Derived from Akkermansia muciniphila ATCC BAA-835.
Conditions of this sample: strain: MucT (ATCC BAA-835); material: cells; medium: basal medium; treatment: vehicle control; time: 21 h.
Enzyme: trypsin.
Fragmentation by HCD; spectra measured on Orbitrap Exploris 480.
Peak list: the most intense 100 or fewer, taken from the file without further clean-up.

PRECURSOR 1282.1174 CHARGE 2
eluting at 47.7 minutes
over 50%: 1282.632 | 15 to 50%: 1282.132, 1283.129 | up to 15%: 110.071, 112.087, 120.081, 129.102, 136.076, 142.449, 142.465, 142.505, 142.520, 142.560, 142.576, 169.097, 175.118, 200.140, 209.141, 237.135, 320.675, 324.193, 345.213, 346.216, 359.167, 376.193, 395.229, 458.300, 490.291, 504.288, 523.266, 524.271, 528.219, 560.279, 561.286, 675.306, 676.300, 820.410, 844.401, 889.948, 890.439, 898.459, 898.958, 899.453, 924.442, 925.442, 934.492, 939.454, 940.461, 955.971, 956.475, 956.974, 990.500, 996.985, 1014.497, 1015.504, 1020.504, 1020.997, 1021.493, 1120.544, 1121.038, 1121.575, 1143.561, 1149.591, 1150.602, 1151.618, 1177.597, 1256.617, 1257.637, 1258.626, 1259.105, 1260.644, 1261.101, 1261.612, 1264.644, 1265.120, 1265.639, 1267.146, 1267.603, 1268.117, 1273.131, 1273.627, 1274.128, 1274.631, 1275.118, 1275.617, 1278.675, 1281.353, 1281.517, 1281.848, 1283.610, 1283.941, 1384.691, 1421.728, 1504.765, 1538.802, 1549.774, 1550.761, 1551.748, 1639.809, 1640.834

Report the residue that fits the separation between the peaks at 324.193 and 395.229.
They sit 71.036 apart, and that matches alanine (A) (residue mass 71.037).

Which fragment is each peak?
* 175.118 = y1 +R
* 376.193 = y4 +GSG
* 523.266 = y5 +F
* 844.401 = y8 +SSF
* 1014.497 = y10 +GL
* 1143.561 = y11 +E
* 1256.617 = y12 +L
* 1384.691 = y14 +GA
* 1639.809 = y17 +PSA
* 820.410 = y17^2
* 898.459 = y18^2 +R
* 955.971 = y19^2 +D
* 1020.504 = y20^2 +E
* 1120.544 = y22^2 +AE
* 324.193 = b3 +(-17.03)-QVI
* 395.229 = b4 +A
* 924.442 = b8
* 1549.774 = b15
* 1020.997 = b20^2
* 359.167 = y4-NH3
* 939.454 = y9-H2O
* 889.948 = y18-NH3^2
* 1273.131 = precursor-H2O^2
* 1273.627 = precursor-NH3^2
* 1282.132 = precursor^2
* 112.087 = immonium R-NH3
* 120.081 = immonium F
* 524.271 = y5 isotope
* 898.958 = y18^2 isotope
* 899.453 = y18^2 2nd isotope
* 925.442 = b8 isotope
* 940.461 = y9-H2O isotope
* 956.475 = y19^2 isotope
* 956.974 = y19^2 2nd isotope
* 1015.504 = y10 isotope
* 1021.493 = b20^2 isotope
* 1121.038 = y22^2 isotope
* 1274.128 = precursor-NH3^2 isotope
* 1274.631 = precursor-NH3^2 2nd isotope
* 1282.632 = precursor^2 isotope
* 1283.129 = precursor^2 2nd isotope

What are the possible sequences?
(-17.03)-QVIAEEDRPSAGALEGLSSFFGSGR, probability 90%

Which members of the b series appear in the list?
b3, b4, b8, b15 and b20.